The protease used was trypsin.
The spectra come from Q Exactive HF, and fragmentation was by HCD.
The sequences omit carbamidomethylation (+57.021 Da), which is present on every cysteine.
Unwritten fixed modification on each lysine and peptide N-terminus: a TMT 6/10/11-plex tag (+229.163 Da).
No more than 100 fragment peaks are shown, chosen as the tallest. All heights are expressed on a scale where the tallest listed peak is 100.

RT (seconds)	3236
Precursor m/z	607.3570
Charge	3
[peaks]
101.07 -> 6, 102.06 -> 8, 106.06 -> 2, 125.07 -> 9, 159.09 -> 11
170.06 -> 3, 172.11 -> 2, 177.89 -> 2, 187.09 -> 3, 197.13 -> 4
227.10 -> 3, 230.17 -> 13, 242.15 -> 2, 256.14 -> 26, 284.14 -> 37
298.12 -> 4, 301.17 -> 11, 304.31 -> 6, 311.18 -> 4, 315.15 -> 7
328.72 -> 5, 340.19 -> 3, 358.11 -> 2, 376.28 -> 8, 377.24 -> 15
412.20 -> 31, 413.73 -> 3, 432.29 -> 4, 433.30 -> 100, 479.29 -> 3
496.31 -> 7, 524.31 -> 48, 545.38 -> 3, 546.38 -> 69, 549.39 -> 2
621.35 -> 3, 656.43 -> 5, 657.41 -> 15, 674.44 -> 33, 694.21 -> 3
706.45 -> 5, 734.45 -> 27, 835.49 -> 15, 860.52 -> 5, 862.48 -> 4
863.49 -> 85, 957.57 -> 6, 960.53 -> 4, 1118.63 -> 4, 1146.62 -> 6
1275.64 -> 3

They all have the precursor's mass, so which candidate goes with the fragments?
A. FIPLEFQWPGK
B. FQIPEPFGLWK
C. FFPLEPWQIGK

Answer: C

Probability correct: 99%
Ions assigned:
- y1, 376.28
- y2, 433.30
- y3, 546.38
- y4, 674.44
- y5, 860.52
- y6, 957.57
- y6++, 479.29
- b1, 377.24
- b2, 524.31
- b3, 621.35
- b4, 734.45
- b5, 863.49
- b6, 960.53
- b7, 1146.62
- y4-H2O, 656.43
- y4-NH3, 657.41
- a2, 496.31
- a4, 706.45
- a5, 835.49
- a7, 1118.63
- internal EP, 227.10
- internal PW-CO, 256.14
- internal PW, 284.14
- internal WQ, 315.15
- internal PLE, 340.19
- internal PWQ, 412.20
- imm(Q), 101.07
- imm(E), 102.06
- imm(W), 159.09
- cleaved tag, 230.17